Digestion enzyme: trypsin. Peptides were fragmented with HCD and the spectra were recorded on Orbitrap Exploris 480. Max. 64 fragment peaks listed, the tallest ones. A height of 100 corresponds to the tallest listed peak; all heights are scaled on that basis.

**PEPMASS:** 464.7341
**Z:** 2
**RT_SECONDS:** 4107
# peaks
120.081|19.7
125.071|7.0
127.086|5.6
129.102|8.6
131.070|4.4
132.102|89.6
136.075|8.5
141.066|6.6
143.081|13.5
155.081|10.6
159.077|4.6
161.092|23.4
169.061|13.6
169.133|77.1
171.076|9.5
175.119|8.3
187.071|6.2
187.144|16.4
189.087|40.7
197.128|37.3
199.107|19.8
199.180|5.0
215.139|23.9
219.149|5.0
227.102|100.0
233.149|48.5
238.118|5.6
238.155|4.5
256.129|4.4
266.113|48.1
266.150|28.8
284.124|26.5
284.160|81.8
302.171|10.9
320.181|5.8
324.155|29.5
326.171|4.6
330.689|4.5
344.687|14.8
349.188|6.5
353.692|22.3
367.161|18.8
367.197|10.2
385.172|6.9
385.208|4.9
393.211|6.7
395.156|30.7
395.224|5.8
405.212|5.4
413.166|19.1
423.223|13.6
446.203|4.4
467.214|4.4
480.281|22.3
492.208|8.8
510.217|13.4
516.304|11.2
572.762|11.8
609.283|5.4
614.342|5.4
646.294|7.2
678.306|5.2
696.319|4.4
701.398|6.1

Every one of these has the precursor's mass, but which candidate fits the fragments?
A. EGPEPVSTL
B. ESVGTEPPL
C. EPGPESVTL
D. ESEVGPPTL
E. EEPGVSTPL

A, sequence EGPEPVSTL.

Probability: 0.99
Fragment assignments: y1 at 132.102, int PVS at 284.160, y2 at 233.149, b3-H2O at 266.113, b4-H2O at 395.156, int PEP at 324.155, int PVS-H2O at 266.150, b3 at 284.124, y2-H2O at 215.139, b4 at 413.166, int PEPV at 423.223, b2-H2O at 169.061, b5 at 510.217, y5 at 516.304, y3-H2O at 302.171, b5-H2O at 492.208, a4 at 385.172, b2 at 187.071, y3 at 320.181, b6 at 609.283, b7-H2O at 678.306, int PVST at 385.208, int EPV at 326.171, a2 at 159.077, a3 at 256.129, b7 at 696.319